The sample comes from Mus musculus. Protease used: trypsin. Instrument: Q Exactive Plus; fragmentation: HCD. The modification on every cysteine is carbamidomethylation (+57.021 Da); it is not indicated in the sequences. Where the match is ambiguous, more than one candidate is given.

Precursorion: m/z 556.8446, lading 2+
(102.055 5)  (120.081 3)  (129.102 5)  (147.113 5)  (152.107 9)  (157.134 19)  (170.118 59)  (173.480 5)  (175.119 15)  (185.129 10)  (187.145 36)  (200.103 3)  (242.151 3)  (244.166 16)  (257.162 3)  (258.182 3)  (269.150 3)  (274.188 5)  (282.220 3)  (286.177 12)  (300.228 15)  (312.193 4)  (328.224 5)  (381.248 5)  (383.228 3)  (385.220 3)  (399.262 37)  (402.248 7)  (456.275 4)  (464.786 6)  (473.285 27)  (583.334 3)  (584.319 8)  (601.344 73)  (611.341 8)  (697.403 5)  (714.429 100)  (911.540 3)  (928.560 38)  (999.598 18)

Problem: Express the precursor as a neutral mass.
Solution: From (m/z − 1.00728) × 2 we get 1111.675 Da.

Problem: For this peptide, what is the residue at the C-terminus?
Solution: It is arginine (R).

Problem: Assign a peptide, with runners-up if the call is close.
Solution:
- LAK[+86.0368]LQAQVR (probable)

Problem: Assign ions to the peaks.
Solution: {"y6": 714.429, "y5": 601.344, "y7": 928.560, "b3": 399.262, "y4": 473.285, "a2": 157.134, "y8": 999.598, "y1": 175.119, "K[+86.0368]L-CO internal": 300.228, "AK[+86.0368] internal": 286.177, "b2": 185.129, "y5-NH3": 584.319, "y3": 402.248, "y7²⁺": 464.786, "y2": 274.188, "y6-NH3": 697.403, "b3-H2O": 381.248, "K[+86.0368]L internal": 328.224, "y7-NH3²⁺": 456.275, "b5-NH3²⁺": 312.193, "y7-NH3": 911.540, "y2-NH3": 257.162, "LQ internal": 242.151, "QA internal": 200.103, "y3-NH3": 385.220, "AK[+86.0368]-CO internal": 258.182}

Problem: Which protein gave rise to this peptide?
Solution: Transcription factor BTF3 (Btf3, Q64152), residues 53 to 61 (not unique: other genes encoding it, 1).